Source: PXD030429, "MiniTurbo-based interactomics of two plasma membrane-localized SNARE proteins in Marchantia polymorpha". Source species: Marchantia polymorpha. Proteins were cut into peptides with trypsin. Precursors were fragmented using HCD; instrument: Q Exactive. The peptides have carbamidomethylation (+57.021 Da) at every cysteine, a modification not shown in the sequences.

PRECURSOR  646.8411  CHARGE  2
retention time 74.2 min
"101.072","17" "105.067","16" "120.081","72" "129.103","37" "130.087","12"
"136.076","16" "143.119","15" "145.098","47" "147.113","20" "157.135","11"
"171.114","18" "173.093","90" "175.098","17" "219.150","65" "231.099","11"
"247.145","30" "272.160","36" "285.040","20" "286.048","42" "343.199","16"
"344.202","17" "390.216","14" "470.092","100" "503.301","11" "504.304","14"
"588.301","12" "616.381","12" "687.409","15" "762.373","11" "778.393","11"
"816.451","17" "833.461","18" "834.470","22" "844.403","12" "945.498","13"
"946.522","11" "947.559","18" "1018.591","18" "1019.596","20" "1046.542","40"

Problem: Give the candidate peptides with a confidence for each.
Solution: VFTEQ(+0.98)AENLLK
Est. probability: 98%

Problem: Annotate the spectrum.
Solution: 147.113: y1; 687.409: y6; 344.202: y6++; 816.451: y7; 945.498: y8; 1046.542: y9; 247.145: b2; 129.103: y1-H2O; 130.087: y1-NH3; 588.301: y10-H2O++; 219.150: a2; 120.081: imm(F)

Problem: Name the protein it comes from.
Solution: ATP synthase subunit alpha, chloroplastic (atpA, P06283), residues 481 to 491 (other genes whose proteins hold it: 1).

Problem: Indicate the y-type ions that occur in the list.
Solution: y1, y6, y7, y8 and y9.

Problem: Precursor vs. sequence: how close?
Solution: The theoretical m/z is 646.8403, which gives an error of +1.3 ppm.